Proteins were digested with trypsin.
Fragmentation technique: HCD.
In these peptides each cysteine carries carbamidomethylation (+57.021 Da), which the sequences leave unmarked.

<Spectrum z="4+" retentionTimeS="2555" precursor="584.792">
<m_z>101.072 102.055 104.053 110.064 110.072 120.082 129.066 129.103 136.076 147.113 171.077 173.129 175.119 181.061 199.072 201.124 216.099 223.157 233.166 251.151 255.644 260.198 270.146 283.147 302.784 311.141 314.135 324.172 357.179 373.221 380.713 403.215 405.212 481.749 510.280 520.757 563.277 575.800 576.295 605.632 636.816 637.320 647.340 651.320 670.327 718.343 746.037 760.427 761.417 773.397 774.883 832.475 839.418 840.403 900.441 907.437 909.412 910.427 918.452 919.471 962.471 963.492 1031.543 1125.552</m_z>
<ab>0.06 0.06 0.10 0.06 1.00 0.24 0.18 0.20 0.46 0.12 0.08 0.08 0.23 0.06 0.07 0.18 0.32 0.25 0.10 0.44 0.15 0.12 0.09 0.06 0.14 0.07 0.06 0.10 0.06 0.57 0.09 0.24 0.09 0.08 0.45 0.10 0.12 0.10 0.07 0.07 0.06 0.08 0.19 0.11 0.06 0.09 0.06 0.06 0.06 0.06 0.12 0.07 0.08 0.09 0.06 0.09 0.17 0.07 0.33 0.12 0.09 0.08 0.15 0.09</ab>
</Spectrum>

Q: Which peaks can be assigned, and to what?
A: {"y1 +R": 175.119, "y3 +PT": 373.221, "y4 +H": 510.280, "y4(2+)": 255.644, "y5 +H": 647.340, "y5(2+)": 324.172, "y6 +L": 760.427, "y6(2+)": 380.713, "y8 +SD": 962.471, "y8(2+)": 481.749, "y9 +Y": 1125.552, "y9(2+)": 563.277, "y10(2+) +F": 636.816, "y11(2+) +Y": 718.343, "y14(2+) +HLQ": 907.437, "b2 +TN": 216.099, "b7": 773.397, "b2-NH3": 199.072, "int HL-CO": 223.157, "int HL": 251.151, "int YF-CO": 283.147, "int YF": 311.141, "int LQY": 405.212, "imm Q": 101.072, "imm H": 110.072, "imm F": 120.082, "imm Y": 136.076, "y10(2+) 13C": 637.320}

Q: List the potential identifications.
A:
  TNLGHHLQYFYSDLHHPTR, 0.99